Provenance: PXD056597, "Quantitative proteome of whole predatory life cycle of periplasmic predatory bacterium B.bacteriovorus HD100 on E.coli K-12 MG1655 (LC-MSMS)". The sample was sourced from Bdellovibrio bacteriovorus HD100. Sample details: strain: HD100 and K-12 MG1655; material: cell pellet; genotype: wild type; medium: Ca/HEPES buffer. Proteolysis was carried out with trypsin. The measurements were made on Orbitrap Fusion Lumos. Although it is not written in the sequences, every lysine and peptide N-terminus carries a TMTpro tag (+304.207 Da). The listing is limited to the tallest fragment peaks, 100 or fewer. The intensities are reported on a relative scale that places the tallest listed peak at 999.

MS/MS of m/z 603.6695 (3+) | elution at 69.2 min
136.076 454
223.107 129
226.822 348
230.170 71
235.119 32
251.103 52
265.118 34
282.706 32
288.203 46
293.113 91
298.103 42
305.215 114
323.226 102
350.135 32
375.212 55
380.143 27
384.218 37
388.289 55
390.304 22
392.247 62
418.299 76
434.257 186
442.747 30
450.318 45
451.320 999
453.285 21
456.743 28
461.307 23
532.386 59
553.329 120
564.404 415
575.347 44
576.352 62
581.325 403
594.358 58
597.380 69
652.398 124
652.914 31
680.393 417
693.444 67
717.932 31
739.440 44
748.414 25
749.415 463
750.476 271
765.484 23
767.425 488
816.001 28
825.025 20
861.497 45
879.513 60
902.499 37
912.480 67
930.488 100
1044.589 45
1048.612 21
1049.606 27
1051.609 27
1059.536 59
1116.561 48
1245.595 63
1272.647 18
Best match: EFVSYEGELK
Confidence: 99%
Modified residues: only the fixed ones; Precursor error: +0.8 ppm; Explained intensity: 72%; Backbone bonds with an ion: 9 of 9; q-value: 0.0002; Protein match: YicC family protein (Bd1567, Q6MMQ8); Protein positions: 40-49; Precursor neutral mass: 1807.987 Da
Fragment assignments: [(451.32, "y1"), (564.40, "y2"), (282.71, "y2++"), (693.44, "y3"), (879.51, "y5"), (434.26, "b1"), (581.33, "b2"), (680.39, "b3"), (767.43, "b4"), (930.49, "b5"), (1059.54, "b6"), (1116.56, "b7"), (1245.60, "b8"), (861.50, "y5-H2O"), (749.42, "b4-H2O"), (912.48, "b5-H2O"), (553.33, "a2"), (652.40, "a3"), (902.50, "a5"), (223.11, "int(SY-CO)"), (251.10, "int(SY)"), (265.12, "int(YE-CO)"), (293.11, "int(YE)"), (350.14, "int(YEG)"), (380.14, "int(SYE)"), (136.08, "immonium Y"), (305.22, "whole tag")]